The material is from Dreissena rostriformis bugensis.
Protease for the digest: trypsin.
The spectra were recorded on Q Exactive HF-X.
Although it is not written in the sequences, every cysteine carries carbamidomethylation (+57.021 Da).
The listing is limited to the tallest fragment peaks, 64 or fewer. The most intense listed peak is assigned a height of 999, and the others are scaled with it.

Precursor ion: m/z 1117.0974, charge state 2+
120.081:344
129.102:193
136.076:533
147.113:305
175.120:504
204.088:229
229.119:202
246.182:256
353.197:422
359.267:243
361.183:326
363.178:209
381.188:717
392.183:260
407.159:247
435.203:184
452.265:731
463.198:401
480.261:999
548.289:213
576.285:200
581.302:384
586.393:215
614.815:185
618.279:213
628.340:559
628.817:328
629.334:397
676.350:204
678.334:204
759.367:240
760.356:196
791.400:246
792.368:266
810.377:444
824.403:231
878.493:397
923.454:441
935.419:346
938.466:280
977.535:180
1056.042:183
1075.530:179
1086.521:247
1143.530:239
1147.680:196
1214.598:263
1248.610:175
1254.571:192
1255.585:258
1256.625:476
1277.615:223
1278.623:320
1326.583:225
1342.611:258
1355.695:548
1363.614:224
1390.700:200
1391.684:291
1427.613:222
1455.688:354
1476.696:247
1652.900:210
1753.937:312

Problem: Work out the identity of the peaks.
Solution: 147.113 (y1) | 246.182 (y2) | 359.267 (y3) | 586.393 (y5) | 878.493 (y7) | 1147.680 (y10) | 1652.900 (y15) | 1753.937 (y16) | 381.188 (b4) | 480.261 (b5) | 581.302 (b6) | 810.377 (b9) | 923.454 (b10) | 1086.521 (b11) | 1143.530 (b12) | 1256.625 (b13) | 628.817 (b13^2+) | 1355.695 (b14) | 824.403 (b16^2+) | 363.178 (b4-H2O) | 792.368 (b9-H2O) | 129.102 (a2) | 452.265 (a5) | 229.119 (int DI) | 392.183 (int DIY) | 407.159 (int YEN) | 136.076 (immonium Y)

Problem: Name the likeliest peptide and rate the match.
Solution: VGSHVTGGDIYGLVYENILVK (secure, 99%)

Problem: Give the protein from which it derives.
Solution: H(+)-transporting two-sector ATPase (DPMN_076051, A0A9D3YIE1, Dreissena polymorpha), residues 148 to 168.

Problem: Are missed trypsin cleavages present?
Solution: No missed sites.

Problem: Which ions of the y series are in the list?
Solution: y1, y2, y3, y5, y7, y10, y15 and y16.

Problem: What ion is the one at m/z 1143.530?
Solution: That peak, m/z 1143.530, is b12: the first 12 residues (VGSHVTGGDIYG), charge 1+.